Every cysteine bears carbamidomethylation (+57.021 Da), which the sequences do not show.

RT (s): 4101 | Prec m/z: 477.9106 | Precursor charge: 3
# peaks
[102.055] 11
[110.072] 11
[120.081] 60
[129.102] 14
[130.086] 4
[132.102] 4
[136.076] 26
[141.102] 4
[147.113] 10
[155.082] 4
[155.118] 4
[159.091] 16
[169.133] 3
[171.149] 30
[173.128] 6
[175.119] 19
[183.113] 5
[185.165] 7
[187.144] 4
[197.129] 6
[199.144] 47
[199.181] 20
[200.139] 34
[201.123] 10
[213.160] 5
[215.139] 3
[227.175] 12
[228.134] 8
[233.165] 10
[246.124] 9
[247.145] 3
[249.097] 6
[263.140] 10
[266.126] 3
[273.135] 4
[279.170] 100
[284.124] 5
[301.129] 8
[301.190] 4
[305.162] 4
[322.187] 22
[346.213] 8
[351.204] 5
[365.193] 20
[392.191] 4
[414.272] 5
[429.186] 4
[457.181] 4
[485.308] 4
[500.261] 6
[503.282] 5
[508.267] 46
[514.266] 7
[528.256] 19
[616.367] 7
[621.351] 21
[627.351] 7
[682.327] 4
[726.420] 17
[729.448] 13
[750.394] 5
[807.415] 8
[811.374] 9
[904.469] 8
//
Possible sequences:
1. VQHYPGELWFR - very strong, 99%
Mods: none
Elemental formula: C69H94N18O16
Intensity explained: 49%
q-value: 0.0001
Protein's organism: Giardia intestinalis
Order not shown by the fragments: V1-Q2
Matched peaks: 102.055: immonium E | 110.072: immonium H | 120.081: immonium F | 136.076: immonium Y | 155.082: internal PG | 159.091: immonium W | 175.119: y1 | 200.139: a2 | 228.134: b2 | 246.124: y3-NH3++ | 266.126: internal QH | 273.135: internal HY-CO | 284.124: internal PGE | 301.129: internal HY | 305.162: y2-NH3 | 322.187: y2 | 365.193: b3 | 429.186: internal QHY | 500.261: a4 | 508.267: y3 | 528.256: b4 | 621.351: y4 | 682.327: b6 | 750.394: y5 | 807.415: y6 | 811.374: b7 | 904.469: y7
Looks chimeric with: NIVLYGFK, charge 2, m/z 477.28; its peaks: 147.113: y1 | 351.204: y3 | 514.266: y4 | 627.351: y5 | 726.420: y6

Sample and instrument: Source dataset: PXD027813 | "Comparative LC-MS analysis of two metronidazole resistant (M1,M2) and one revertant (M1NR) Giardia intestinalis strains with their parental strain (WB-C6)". Biological source: Giardia lamblia ATCC 50803. Conditions of this sample: material: trophozoite cells; medium: TYI-S-33; strain: WB-C6; genotype: parental, metronidazole sensitive. Protein cleavage by trypsin. Instrument = Q Exactive Plus; fragmentation = HCD.